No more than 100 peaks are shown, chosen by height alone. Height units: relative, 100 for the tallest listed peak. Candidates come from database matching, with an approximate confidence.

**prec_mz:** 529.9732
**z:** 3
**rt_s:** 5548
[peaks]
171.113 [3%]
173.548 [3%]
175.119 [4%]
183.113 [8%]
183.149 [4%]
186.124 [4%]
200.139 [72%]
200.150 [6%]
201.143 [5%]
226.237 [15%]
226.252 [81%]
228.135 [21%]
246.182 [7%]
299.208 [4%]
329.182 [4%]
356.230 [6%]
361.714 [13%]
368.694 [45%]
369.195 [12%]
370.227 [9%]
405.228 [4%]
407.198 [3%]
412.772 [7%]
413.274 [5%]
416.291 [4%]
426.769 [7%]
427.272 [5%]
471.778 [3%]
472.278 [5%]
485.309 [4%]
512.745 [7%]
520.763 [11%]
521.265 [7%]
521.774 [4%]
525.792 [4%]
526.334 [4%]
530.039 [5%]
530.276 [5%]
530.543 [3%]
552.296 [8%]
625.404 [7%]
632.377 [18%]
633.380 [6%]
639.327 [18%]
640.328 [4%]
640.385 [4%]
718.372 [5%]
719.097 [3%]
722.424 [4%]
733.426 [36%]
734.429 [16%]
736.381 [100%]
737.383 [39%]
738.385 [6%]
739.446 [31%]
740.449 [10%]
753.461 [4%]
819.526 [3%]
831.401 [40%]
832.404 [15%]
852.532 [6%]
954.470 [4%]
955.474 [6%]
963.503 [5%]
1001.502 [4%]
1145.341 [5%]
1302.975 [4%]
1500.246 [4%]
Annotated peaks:
175.119	y1 +R
405.228	y3 +MV
552.296	y4 +F
639.327	y5 +S
736.381	y6 +P
368.694	y6++
963.503	y8 +NI
526.334	b5
625.404	b6 +V
739.446	b7 +N
370.227	b7++
852.532	b8 +I
426.769	b8++
718.372	y6-H2O
722.424	b7-NH3
361.714	b7-NH3++
369.195	y6++ M+1
427.272	b8++ M+1
640.328	y5 M+1
737.383	y6 M+1
738.385	y6 M+2
740.449	b7 M+1
Proposed sequence: VGKQLVNIPSFMVR
Confidence: 99%
Alternatives: none
Modifications: none; Calculated mass: 1586.8967 Da; Intensity explained: 41%; Bond coverage: 8 of 13; Source protein: Small ribosomal subunit protein uS4z (RPS9B, Q9LXG1); Location: 138-151; Organism: Arabidopsis thaliana; Observed mass: 1586.898 Da; Residues the ladder does not order: V1-L5, M12-V13

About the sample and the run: The sample derives from Arabidopsis thaliana. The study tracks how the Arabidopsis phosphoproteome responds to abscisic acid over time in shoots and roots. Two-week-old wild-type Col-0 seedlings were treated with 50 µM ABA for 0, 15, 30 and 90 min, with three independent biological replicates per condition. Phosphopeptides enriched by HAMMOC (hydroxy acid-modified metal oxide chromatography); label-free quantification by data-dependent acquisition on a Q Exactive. Sample conditions: strain: Col-0; genotype: wild type; material: root; treatment: abscisic acid (ABA); dose: 50 µM; time: 0 min; extract: phosphopeptide enrichment (HAMMOC). Proteins were cut into peptides with trypsin. Mass spectrometer: Q Exactive. Fragmentation method: HCD.